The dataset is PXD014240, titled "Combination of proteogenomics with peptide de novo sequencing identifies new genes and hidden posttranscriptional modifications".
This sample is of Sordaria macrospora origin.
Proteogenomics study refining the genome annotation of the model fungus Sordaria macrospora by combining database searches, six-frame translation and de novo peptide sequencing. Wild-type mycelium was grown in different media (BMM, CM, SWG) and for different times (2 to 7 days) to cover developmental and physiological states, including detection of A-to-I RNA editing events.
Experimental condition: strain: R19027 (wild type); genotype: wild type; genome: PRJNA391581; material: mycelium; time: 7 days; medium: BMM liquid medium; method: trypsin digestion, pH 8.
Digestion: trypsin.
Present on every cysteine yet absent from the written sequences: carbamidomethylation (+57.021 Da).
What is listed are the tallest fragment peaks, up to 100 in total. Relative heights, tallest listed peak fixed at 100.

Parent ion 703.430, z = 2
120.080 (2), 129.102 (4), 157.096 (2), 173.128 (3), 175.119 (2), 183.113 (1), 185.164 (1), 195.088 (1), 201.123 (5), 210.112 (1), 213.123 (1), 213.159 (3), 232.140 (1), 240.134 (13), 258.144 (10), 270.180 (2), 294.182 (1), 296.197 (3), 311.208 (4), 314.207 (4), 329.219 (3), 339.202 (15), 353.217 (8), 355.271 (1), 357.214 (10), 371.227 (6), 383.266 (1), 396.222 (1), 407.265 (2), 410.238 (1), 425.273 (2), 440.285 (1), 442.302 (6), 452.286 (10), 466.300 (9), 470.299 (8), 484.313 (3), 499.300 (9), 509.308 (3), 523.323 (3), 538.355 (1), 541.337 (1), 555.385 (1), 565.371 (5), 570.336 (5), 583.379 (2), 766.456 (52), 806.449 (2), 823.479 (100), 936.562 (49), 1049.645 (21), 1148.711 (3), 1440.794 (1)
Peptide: GVTVLLGPVAGPLGR 99%
Calculated mass: 1404.8453 Da | Protein: Beta-glucosidase cel3A (SMACR_04515, A0A8S8ZR20) | Residues whose order the peaks leave open: G1-V2, P8-V9, G11-L13
Fragment assignments: a2 (129.102), b2 (157.096), VT-CO internal (173.128), y1 (175.119), VT-H2O internal (183.113), VL-CO internal (185.164), VT internal (201.123), VL internal (213.159), y2 (232.140), b3-H2O (240.134), b3 (258.144), TVL-H2O internal (296.197), TVL internal (314.207), a4 (329.219), b4-H2O (339.202), b4 (357.214), VLLG internal (383.266), a5 (442.302), b5-H2O (452.286), b5 (470.299), y5 (499.300), a6 (555.385), b6-H2O (565.371), y6 (570.336), b6 (583.379), y8 (766.456), y9-NH3 (806.449), y9 (823.479), y10 (936.562), y11 (1049.645), y12 (1148.711)